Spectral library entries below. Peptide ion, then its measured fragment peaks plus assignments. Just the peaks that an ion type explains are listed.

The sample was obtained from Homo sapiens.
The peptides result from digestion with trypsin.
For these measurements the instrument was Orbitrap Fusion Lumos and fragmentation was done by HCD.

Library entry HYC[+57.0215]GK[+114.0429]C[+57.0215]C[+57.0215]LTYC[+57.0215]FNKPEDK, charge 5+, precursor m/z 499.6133
> 187.143 454 int LT-CO
> 215.138 295 int LT
> 262.139 504 y2
> 273.135 225 a2
> 301.129 304 b2
> 380.664 486 b5++
> 432.179 315 b9+++
> 439.226 349 y7++
> 488.236 1000 y4
> 519.244 612 y8++
> 540.692 562 b7++
> 597.242 254 b8++
> 600.776 597 y9++
> 638.750 223 b9-H2O++
> 651.291 314 y10++
> 713.337 226 y6-NH3
> 877.444 730 y7
> 1037.476 379 y8
Certainty: confident, 99%